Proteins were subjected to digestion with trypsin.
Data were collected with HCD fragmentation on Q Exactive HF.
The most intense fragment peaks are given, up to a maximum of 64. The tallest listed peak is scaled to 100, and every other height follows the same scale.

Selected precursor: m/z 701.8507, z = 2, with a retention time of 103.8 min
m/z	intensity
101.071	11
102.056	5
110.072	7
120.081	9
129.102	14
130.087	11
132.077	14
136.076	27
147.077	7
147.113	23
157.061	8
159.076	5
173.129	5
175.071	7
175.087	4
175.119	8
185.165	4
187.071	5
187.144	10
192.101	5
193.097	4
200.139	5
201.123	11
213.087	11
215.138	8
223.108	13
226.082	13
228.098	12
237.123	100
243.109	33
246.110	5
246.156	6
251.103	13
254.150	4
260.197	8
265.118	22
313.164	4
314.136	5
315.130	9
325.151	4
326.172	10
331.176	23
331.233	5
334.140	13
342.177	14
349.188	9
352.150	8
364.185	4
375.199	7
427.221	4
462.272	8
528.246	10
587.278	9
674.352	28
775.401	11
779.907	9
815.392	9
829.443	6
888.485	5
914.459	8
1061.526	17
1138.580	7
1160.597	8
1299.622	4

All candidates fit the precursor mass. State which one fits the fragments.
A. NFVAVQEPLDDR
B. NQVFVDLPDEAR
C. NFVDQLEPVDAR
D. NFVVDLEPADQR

Option B: NQVFVDLPDEAR. The counts of b and y ions that match are 1 for A, 10 for B, 2 for C and 2 for D.

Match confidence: 99%
Peaks accounted for: 101.071: imm Q, 102.056: imm E, 120.081: imm F, 175.119: y1, 226.082: b2-17, 243.109: b2, 246.156: y2, 325.151: b3-17, 326.172: internal DLP, 342.177: b3, 375.199: y3, 587.278: y5, 815.392: y7, 914.459: y8, 1061.526: y9, 1160.597: y10